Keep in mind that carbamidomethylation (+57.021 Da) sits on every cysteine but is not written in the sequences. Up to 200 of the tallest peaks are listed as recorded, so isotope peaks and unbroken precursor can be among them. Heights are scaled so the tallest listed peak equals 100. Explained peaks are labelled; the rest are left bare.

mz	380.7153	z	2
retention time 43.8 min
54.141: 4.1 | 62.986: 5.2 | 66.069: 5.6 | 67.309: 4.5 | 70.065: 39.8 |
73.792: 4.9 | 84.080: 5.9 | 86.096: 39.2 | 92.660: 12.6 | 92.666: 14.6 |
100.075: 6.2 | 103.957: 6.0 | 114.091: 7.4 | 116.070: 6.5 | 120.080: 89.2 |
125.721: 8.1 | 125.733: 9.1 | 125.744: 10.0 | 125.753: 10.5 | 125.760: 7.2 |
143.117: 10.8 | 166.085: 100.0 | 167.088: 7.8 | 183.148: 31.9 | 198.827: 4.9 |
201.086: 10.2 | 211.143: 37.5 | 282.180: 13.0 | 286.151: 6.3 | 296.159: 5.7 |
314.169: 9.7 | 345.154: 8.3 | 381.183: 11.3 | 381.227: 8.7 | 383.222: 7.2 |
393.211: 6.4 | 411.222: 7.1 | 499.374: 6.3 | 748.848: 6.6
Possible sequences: unknown
Precursor neutral mass: 759.416 Da

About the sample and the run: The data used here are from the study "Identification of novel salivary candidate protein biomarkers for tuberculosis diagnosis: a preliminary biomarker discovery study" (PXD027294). Organism of origin: Homo sapiens. Proteolysis: trypsin. Instrument: Q Exactive; fragmentation: HCD.